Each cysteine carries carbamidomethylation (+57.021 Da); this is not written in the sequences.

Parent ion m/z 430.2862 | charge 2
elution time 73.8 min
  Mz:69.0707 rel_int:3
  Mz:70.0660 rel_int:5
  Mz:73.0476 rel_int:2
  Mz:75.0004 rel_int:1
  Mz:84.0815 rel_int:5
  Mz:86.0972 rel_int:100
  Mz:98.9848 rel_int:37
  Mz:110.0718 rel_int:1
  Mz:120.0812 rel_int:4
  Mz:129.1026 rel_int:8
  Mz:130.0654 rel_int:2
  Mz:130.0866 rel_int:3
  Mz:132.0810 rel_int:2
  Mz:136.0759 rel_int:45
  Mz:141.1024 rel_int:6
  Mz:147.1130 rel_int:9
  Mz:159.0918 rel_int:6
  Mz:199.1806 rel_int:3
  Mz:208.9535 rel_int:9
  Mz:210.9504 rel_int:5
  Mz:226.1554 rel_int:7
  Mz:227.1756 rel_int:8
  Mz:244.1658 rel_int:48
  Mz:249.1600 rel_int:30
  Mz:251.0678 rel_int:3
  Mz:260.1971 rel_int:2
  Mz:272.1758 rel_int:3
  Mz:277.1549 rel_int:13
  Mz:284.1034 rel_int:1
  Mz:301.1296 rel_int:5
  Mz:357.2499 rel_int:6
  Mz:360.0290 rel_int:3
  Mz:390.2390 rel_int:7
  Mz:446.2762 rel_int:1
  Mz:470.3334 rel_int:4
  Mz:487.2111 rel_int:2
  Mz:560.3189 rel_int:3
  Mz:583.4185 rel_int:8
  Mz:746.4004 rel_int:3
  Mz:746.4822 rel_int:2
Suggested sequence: LYILLPK (45%) / LYILIPK (45%) / LYLIIPK (10%)
I/L variants: identical fragment masses.
Interpreted peaks under the best match: y1 (147.11), y2 (244.17), y3 (357.25), y4 (470.33), y5 (583.42), y6 (746.48), b2 (277.15), b3 (390.24), y1-H2O (129.10), y1-NH3 (130.09), y2-H2O (226.16), a2 (249.16), int. IL-CO (199.18), int. IL (227.18), immonium P (70.07), immonium K-NH3 (84.08), immonium L/I (86.10), immonium Y (136.08)

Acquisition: The protein sample was treated with trypsin for digestion. The mass spectrometer used for acquisition was Q Exactive.